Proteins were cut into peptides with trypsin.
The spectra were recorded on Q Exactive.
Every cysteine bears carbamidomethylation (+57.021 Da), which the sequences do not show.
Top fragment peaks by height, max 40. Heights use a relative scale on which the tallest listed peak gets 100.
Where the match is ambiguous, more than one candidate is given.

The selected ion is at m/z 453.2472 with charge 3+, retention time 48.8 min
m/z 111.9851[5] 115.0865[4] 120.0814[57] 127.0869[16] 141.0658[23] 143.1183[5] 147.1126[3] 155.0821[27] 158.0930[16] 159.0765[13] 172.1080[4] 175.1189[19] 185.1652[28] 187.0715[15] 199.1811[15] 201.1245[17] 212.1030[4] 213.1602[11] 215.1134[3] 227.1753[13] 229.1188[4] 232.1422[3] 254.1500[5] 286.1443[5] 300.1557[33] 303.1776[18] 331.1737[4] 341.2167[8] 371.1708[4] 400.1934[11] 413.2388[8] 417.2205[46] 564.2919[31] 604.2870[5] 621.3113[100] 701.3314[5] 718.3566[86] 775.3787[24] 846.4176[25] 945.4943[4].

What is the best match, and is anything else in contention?
ADLLVAGPGFNAGR (confident, 99%)

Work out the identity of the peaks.
175.1189 y1; 232.1422 y2; 303.1776 y3; 417.2205 y4; 564.2919 y5; 621.3113 y6; 718.3566 y7; 775.3787 y8; 846.4176 y9; 945.4943 y10; 187.0715 b2; 300.1557 b3; 413.2388 b4; 158.0930 y1-NH3; 215.1134 y2-NH3; 400.1934 y4-NH3; 604.2870 y6-NH3; 701.3314 y7-NH3; 159.0765 a2; 127.0869 GP-CO internal; 155.0821 GP internal; 185.1652 LV-CO internal; 199.1811 LL-CO internal; 201.1245 DL-CO internal; 212.1030 GPG internal; 213.1602 LV internal; 227.1753 LL internal; 229.1188 DL internal; 341.2167 LVAG internal; 120.0814 imm F

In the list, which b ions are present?
b2, b3 and b4.